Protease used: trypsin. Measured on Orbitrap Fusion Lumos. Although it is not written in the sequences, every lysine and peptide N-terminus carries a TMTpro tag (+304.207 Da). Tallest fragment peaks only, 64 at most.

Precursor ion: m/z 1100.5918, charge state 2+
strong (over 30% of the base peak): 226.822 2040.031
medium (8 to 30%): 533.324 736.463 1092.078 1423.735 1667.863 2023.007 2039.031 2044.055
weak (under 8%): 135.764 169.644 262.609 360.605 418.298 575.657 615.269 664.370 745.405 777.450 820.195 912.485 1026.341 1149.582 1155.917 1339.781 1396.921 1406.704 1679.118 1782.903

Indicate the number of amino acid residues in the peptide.
Its length is 13 residues.

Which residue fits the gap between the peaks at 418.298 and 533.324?
The separation is 115.026, consistent with aspartate (D) at residue mass 115.027.

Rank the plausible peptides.
- LDMLNEELSDKER (firm)

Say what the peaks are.
1092.078: p-NH3++, 736.463: y3, 533.324: b2, 1667.863: y11, 1423.735: y9, 418.298: b1, 1149.582: b7, 1782.903: y12, 664.370: b3, 777.450: b4, 1406.704: y9-NH3

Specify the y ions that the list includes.
y3, y9, y11 and y12.